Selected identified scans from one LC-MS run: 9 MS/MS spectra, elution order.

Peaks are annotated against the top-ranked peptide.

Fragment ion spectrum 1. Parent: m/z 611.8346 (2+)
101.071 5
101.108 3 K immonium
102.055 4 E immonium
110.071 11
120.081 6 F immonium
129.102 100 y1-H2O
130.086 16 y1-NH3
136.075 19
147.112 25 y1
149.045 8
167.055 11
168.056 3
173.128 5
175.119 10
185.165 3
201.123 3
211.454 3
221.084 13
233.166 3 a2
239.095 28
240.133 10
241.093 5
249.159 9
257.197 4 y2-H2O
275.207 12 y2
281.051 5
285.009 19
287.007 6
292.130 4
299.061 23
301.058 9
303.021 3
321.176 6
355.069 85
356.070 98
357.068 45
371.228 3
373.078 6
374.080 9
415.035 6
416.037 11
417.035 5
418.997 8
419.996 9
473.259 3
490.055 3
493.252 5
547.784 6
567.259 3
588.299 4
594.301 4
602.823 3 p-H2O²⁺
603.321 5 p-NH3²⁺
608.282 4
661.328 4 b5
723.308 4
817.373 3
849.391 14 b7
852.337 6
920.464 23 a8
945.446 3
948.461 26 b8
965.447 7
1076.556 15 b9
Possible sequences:
1. FLRDEMGVKK, probability 0.90
Precursor neutral mass: 1221.655 Da

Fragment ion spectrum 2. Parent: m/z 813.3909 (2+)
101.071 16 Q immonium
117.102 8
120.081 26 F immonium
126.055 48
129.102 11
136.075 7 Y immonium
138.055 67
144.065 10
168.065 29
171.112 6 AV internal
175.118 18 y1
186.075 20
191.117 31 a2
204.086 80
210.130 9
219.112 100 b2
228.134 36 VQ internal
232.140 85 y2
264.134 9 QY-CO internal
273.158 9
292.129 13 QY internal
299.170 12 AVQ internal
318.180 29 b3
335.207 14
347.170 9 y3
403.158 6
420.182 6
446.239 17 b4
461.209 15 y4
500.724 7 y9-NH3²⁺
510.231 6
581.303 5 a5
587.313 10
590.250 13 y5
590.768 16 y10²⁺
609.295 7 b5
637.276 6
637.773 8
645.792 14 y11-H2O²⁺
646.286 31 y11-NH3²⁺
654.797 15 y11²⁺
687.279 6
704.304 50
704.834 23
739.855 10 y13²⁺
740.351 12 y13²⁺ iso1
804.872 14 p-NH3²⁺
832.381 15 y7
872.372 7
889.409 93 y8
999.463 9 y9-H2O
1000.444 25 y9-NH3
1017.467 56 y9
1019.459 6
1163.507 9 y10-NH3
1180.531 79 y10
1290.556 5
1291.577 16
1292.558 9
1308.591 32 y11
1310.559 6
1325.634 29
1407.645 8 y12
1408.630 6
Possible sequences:
1. FAVQYQGKNENDGR, probability 0.99
Precursor neutral mass: 1624.767 Da

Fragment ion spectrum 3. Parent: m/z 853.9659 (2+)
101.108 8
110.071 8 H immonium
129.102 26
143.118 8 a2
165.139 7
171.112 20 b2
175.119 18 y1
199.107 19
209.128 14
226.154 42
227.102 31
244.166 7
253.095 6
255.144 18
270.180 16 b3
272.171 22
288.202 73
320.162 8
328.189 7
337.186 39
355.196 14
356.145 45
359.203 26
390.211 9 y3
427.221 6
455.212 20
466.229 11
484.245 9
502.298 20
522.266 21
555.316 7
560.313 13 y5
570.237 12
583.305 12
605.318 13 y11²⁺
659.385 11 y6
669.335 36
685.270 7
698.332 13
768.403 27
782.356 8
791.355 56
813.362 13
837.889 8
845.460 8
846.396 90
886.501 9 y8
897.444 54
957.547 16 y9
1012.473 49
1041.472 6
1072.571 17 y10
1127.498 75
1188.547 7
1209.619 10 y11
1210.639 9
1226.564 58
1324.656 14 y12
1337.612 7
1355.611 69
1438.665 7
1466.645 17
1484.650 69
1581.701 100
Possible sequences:
1. AVVLDHDANIVAVSQR, probability 0.90
Precursor neutral mass: 1705.917 Da

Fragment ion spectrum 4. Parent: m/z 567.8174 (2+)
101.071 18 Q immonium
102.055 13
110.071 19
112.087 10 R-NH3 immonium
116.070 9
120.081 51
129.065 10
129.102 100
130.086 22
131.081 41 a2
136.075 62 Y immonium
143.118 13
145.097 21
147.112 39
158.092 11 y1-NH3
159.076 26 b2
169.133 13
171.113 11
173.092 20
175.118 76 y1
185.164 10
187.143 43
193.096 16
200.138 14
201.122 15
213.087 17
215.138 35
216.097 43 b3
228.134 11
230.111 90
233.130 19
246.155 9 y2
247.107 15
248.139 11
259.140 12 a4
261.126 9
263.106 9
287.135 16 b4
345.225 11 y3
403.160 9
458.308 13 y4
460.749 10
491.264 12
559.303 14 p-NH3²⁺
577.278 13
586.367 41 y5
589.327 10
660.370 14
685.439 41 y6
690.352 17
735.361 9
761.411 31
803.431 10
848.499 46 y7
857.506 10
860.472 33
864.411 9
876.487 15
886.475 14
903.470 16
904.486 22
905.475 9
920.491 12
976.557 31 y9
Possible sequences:
1. SAGAYVQIVAR, probability 0.99
Precursor neutral mass: 1133.620 Da

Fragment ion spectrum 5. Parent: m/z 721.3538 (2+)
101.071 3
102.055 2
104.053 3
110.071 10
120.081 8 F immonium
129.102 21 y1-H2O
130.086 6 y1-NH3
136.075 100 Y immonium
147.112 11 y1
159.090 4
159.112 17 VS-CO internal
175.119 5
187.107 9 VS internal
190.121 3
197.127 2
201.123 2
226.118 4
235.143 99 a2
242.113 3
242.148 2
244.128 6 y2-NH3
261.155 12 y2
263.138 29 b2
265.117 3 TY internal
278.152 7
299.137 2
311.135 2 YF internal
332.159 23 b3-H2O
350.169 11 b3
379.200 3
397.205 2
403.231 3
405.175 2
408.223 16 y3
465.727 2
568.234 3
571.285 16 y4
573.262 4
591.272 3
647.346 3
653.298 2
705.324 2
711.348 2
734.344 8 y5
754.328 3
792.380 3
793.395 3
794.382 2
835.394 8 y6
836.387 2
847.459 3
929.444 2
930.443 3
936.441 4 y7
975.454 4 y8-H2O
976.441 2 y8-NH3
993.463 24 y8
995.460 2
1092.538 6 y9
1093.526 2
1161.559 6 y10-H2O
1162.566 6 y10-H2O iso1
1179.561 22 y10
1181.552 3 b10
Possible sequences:
1. YVSVGTTYYFNK, probability 0.99
Precursor neutral mass: 1440.693 Da

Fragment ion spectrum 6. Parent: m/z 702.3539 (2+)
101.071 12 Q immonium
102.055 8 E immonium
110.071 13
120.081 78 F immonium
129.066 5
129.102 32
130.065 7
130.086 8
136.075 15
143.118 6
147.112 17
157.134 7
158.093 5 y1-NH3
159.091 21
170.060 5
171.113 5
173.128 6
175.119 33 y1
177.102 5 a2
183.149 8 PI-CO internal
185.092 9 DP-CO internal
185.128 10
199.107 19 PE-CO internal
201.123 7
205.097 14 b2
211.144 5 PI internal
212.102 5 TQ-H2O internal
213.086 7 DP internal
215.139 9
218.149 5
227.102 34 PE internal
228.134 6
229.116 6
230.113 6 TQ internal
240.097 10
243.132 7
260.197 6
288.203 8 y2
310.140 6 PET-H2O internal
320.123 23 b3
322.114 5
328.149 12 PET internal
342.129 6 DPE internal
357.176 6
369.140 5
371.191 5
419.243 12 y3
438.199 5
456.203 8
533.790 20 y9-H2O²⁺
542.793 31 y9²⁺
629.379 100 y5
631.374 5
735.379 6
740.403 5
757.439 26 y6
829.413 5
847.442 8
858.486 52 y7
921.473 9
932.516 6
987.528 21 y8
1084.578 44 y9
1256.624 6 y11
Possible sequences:
1. FGDPETQPIMLR, probability 0.99
Precursor neutral mass: 1402.693 Da

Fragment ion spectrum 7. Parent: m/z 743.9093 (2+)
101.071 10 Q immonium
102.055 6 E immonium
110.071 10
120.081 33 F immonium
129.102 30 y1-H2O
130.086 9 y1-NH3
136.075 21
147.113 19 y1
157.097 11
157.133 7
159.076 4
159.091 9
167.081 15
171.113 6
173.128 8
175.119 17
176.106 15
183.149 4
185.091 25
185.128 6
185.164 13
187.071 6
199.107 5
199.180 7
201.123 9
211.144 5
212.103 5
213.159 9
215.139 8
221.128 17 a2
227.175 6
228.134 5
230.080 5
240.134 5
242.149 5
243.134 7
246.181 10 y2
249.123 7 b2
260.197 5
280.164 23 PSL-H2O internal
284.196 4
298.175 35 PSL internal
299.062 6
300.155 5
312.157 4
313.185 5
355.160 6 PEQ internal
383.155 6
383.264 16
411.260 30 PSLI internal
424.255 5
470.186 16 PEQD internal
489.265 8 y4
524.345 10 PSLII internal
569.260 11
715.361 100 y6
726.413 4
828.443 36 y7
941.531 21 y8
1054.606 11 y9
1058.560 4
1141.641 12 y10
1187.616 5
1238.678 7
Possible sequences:
1. FTPSLIIPEQDVK, probability 0.99
Precursor neutral mass: 1485.804 Da

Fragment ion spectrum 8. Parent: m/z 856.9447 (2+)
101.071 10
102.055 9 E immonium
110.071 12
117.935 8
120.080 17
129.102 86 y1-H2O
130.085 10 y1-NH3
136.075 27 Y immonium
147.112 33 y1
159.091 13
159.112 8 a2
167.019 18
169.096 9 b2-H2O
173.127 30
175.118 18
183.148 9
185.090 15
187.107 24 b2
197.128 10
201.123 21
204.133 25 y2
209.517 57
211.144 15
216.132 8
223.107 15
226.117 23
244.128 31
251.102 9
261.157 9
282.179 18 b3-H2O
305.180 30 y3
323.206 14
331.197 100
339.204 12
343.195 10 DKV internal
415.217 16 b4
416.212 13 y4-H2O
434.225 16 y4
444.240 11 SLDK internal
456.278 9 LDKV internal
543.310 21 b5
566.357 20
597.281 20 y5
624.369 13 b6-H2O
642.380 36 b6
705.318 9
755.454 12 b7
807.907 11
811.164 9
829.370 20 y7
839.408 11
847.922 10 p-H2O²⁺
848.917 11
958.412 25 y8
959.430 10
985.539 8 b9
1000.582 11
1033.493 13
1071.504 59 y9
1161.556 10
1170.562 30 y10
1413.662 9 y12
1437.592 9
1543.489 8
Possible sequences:
1. VSLDKVIETMYETGK, probability 0.99
Precursor neutral mass: 1711.875 Da

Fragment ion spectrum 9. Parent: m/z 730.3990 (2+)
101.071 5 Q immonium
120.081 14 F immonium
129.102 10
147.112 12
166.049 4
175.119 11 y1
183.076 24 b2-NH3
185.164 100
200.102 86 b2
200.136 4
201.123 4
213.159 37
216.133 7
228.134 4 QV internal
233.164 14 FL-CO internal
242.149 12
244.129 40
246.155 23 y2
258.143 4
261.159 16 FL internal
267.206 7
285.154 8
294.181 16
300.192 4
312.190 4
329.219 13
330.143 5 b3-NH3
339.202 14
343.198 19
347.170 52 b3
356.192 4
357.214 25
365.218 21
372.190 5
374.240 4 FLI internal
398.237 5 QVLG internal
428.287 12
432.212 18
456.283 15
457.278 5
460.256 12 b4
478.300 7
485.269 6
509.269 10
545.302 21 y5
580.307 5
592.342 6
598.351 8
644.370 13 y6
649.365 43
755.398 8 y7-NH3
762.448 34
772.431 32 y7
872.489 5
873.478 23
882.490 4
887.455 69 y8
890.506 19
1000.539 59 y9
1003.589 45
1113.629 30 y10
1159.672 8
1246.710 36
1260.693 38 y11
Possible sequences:
1. AQFLIDQVLGEAR, probability 0.99
Precursor neutral mass: 1458.783 Da
Further peaks fit a co-eluting peptide: VISGVLQLGNIAFK [z=2] - 147.112 -> y1, 213.159 -> b2, 294.181 -> y2, 300.192 -> b3, 357.214 -> b4, 365.218 -> y3, 456.283 -> b5, 478.300 -> y4, 592.342 -> y5, 649.365 -> y6, 762.448 -> y7, 890.506 -> y8, 1003.589 -> y9, 1159.672 -> y11, 1246.710 -> y12

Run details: The digesting enzyme was trypsin. These spectra were measured on Q Exactive HF.